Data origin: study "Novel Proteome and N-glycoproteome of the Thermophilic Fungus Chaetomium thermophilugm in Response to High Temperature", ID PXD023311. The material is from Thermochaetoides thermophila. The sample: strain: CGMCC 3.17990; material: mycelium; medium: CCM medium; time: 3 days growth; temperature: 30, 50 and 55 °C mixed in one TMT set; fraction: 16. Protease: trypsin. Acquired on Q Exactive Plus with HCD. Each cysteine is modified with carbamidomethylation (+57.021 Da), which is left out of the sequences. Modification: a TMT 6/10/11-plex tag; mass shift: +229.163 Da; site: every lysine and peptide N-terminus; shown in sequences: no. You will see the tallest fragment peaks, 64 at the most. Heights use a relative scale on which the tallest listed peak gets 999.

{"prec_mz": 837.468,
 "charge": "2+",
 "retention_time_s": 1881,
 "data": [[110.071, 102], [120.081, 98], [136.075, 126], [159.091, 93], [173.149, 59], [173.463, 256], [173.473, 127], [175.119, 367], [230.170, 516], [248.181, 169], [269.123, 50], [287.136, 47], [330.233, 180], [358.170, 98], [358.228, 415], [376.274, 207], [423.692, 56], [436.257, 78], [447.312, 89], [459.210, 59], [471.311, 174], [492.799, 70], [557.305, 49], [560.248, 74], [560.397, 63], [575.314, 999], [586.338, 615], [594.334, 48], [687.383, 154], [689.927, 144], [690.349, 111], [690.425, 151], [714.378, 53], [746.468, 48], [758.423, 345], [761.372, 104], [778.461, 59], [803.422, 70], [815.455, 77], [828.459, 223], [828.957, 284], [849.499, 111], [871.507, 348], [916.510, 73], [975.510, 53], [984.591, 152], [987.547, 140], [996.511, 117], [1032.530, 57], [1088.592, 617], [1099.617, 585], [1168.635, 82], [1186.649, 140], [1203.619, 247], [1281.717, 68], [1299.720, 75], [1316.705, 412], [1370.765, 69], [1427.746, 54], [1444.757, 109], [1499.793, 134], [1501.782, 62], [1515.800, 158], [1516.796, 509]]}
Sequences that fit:
* QLDTALLDSLAER (confidence 99%)
PTMs: only the fixed ones | Calculated monoisotopic mass: 1672.9199 Da | Bonds covered: 11 of 12 | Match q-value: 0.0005 | Residues whose order the peaks leave open: L10-A11
Fragment ions: 175.119 [y(1)], 230.170 [whole tag], 287.136 [y(2)-NH3], 330.233 [a(1)], 358.170 [y(3)-NH3], 358.228 [b(1)], 471.311 [b(2)], 557.305 [y(5)-H2O], 575.314 [y(5)], 586.338 [b(3)], 687.383 [b(4)], 758.423 [b(5)], 803.422 [y(7)], 828.459 [precursor-H2O^2+], 828.957 [precursor-NH3^2+], 871.507 [b(6)], 916.510 [y(8)], 984.591 [b(7)], 987.547 [y(9)], 1088.592 [y(10)], 1099.617 [b(8)], 1168.635 [b(9)-H2O], 1186.649 [b(9)], 1203.619 [y(11)], 1281.717 [b(10)-H2O], 1316.705 [y(12)], 1370.765 [b(11)]